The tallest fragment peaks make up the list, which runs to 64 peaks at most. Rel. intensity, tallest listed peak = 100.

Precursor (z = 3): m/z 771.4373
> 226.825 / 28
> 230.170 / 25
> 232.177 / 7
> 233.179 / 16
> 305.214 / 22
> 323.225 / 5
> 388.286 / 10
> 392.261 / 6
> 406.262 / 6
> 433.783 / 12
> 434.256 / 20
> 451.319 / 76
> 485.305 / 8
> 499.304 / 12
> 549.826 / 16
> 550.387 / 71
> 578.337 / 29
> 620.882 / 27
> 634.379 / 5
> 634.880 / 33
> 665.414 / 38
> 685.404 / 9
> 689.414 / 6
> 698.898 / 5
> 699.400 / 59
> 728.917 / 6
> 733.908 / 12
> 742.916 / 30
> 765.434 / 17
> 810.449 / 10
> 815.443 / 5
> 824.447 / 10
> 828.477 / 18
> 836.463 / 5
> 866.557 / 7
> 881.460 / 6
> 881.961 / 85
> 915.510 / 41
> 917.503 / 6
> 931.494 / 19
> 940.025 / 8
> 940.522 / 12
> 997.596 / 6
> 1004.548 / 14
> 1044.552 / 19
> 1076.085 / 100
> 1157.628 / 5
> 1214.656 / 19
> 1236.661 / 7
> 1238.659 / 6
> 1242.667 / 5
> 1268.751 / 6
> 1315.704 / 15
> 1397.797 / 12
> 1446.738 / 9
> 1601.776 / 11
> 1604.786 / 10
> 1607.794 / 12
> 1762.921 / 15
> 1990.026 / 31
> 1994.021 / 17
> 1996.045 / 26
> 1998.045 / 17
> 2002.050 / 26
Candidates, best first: {"[TMTpro]-EK[TMTpro]MTGLESYDVK[TMTpro]": 0.99}
Monoisotopic mass: 2311.2915 Da; Precursor error: -0.6 ppm; Explained intensity: 62%; Precursor neutral mass: 2311.290 Da; Stretches of unproven order: none
Peaks accounted for:
| m/z | ion |
|---|---|
| 881.961 | b10(2+) |
| 451.319 | y1 |
| 550.387 | y2 |
| 699.400 | b7(2+) |
| 915.510 | y5 |
| 665.414 | y3 |
| 634.880 | b6(2+) |
| 742.916 | b8(2+) |
| 578.337 | b5(2+) |
| 305.214 | cleaved tag |
| 434.256 | b1 |
| 1044.552 | y6 |
| 1214.656 | y8 |
| 931.494 | b11(2+) |
| 828.477 | y4 |
| 765.434 | precursor-18(3+) |
| 549.826 | b4(2+) |
| 1762.921 | b10 |
| 1315.704 | y9 |
| 433.783 | b2(2+) |
| 499.304 | b3(2+) |
| 1397.797 | b7 |
| 733.908 | b8-18(2+) |
| 940.522 | y11(2+) iso1 |
| 824.447 | b9(2+) |
| 1446.738 | y10 |
| 940.025 | y11(2+) |
| 866.557 | b2 |
| 1268.751 | b6 |
| 997.596 | b3 |
| 406.262 | a1 |
| 815.443 | b9-18(2+) |
| 1157.628 | y7 |

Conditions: Proteins were digested with trypsin. The instrument used was Orbitrap Fusion Lumos.